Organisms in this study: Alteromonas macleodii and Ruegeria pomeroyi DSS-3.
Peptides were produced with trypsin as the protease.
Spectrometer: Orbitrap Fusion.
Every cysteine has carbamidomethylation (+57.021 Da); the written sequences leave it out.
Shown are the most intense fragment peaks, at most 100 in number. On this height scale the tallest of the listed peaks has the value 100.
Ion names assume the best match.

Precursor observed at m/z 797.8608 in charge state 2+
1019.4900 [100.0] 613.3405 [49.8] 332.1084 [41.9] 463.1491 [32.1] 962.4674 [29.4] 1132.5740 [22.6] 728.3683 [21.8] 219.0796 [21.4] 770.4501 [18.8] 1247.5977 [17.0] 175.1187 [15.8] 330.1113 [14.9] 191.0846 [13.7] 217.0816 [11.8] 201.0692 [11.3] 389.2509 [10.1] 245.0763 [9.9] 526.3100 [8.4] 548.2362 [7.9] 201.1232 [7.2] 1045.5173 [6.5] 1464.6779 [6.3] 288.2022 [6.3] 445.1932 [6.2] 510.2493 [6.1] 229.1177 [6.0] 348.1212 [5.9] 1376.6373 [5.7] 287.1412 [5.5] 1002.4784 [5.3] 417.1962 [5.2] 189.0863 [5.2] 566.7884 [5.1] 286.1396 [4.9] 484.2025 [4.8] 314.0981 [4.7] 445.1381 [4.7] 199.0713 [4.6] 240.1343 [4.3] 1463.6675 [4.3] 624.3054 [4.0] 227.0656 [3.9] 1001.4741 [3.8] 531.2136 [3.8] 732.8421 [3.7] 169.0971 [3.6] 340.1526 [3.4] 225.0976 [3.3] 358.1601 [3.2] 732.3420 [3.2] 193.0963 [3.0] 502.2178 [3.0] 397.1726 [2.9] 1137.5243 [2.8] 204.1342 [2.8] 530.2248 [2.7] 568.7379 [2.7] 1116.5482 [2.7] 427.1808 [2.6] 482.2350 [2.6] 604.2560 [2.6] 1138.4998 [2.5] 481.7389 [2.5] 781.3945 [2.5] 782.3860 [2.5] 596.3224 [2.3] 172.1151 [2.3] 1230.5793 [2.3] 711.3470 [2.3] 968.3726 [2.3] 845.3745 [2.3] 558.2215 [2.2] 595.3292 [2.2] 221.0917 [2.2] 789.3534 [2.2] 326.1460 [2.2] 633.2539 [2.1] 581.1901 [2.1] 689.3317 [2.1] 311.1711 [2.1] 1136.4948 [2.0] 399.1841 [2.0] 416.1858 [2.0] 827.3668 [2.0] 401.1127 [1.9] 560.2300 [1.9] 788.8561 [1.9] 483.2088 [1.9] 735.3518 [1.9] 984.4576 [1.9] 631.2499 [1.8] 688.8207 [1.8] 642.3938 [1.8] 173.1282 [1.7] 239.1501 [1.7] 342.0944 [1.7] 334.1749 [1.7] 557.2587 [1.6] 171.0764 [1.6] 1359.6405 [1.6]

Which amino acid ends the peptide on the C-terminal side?
Arginine, symbol R.

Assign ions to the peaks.
y_1 +R (175.1187); y_2 +I (288.2022); y_3 +T (389.2509); y_4 +H (526.3100); y_5 +S (613.3405); y_6 +D (728.3683); y_8 +YA (962.4674); y_8^2 (481.7389); y_9 +G (1019.4900); y_9^2 (510.2493); y_10 +L (1132.5740); y_10^2 (566.7884); y_11 +D (1247.5977); y_11^2 (624.3054); y_12 +E (1376.6373); y_12^2 (688.8207); y_13 +S (1463.6675); y_13^2 (732.3420); b_2 +MS (219.0796); b_3 +E (348.1212); b_4 +D (463.1491); b_6 +LG (633.2539); y_5-18 (595.3292); y_6-17 (711.3470); y_7-18 (781.3945); y_7-17 (782.3860); y_9-18 (1001.4741); y_11-17 (1230.5793); b_2-18 (201.0692); b_3-18 (330.1113); b_4-18 (445.1381); b_5-18 (558.2215); a_2 (191.0846); p-18^2 (788.8561); p-17^2 (789.3534); SE-28 internal (189.0863); GY-28 internal (193.0963); SE-18 internal (199.0713); DL-28 internal (201.1232); SE internal (217.0816); GY internal (221.0917); SH internal (225.0976); ED-18 internal (227.0656); DL internal (229.1177); ED internal (245.0763); DLG internal (286.1396); SED-18 internal (314.0981); SHT internal (326.1460); SED internal (332.1084); LGY internal (334.1749); EDL-18 internal (340.1526); EDL internal (358.1601); SEDL internal (445.1932); y_13^2+i (732.8421); y_13+i (1464.6779)

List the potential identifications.
MSEDLGYADSHTIR
Match confidence: almost certain

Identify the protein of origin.
Uncharacterized protein (SPO1996, Q5LRX5, Ruegeria pomeroyi), residues 151 to 164.